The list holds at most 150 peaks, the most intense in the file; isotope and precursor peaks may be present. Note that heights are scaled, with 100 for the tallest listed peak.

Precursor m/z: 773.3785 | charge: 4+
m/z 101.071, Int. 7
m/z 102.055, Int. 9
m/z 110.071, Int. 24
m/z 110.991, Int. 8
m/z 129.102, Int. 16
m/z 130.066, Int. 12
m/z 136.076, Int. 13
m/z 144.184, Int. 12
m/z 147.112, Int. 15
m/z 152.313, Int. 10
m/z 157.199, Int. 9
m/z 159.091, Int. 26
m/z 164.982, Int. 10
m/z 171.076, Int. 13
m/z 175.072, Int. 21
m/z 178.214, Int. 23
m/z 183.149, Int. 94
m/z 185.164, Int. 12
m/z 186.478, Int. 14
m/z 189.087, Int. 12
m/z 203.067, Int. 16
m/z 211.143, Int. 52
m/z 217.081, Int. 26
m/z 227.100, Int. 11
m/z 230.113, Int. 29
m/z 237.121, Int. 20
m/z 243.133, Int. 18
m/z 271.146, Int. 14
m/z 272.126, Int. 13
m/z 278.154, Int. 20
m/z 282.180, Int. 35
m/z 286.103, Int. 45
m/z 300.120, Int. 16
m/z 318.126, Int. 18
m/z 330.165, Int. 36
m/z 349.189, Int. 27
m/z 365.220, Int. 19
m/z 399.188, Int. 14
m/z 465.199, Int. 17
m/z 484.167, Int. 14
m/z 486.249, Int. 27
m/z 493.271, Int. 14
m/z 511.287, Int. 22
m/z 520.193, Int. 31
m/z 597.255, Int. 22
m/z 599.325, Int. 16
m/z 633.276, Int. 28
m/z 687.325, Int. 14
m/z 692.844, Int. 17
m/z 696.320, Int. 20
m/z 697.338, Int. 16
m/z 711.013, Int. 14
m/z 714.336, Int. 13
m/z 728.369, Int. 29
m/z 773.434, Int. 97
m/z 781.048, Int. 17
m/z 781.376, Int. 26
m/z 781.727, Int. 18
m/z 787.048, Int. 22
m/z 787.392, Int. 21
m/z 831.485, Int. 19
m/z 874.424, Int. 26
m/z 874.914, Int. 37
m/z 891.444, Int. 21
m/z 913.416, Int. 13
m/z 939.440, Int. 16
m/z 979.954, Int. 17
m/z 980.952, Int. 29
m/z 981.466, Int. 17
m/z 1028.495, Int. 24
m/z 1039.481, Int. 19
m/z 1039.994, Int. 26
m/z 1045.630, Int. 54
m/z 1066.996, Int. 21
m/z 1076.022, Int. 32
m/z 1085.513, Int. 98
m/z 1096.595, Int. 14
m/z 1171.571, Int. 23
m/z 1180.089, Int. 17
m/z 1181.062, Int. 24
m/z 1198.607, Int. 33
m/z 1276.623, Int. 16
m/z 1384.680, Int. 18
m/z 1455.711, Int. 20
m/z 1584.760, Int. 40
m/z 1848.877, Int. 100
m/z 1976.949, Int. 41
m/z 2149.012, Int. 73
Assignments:
m/z 1848.88: y15
m/z 1085.51: y9
m/z 183.15: int(PI-CO)
m/z 2149.01: y18
m/z 211.14: int(PI)
m/z 286.10: b3-H2O
m/z 1976.95: y16
m/z 1584.76: y13
m/z 330.17: int(SEL)
m/z 282.18: int(PIA)
m/z 1198.61: y10
m/z 520.19: b5
m/z 230.11: int(TQ)
m/z 728.37: y12^2
m/z 633.28: b6
m/z 486.25: y4
m/z 349.19: y3
m/z 217.08: int(SE)
m/z 874.42: y14^2
m/z 159.09: imm W
m/z 1028.50: y8
m/z 110.07: imm H
m/z 1171.57: y20-NH3^2
m/z 511.29: int(PIATQ)
m/z 787.05: y20^3
m/z 891.44: y7
m/z 175.07: a2
m/z 1455.71: y12
m/z 278.15: y2
m/z 1039.48: y17^2
m/z 243.13: int(EL)
m/z 1384.68: y11
m/z 979.95: y16-H2O^2
m/z 692.84: y11^2
m/z 1180.09: y20^2
m/z 465.20: int(TYEA)
m/z 129.10: y1-H2O
m/z 599.33: y5
m/z 203.07: b2
m/z 147.11: y1
m/z 136.08: imm Y
m/z 714.34: b7-H2O
m/z 171.08: int(ST-H2O)
m/z 189.09: int(ST)
m/z 102.06: imm E
m/z 101.07: imm Q
Ranking:
1) DSTSELVPIATQTYEAWLGHEYLHAMK, 0.99
Modifications: none
Formula: C139H208N34O44S
Theoretical neutral mass: 3089.4804 Da
Error: +1.4 ppm
Matched intensity: 61%
Backbone bonds with an ion: 21 of 26
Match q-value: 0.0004

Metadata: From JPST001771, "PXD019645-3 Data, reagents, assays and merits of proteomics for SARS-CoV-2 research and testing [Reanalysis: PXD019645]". Experimental condition: material: cells. Proteins were subjected to digestion with trypsin. Recorded on Orbitrap Fusion Lumos.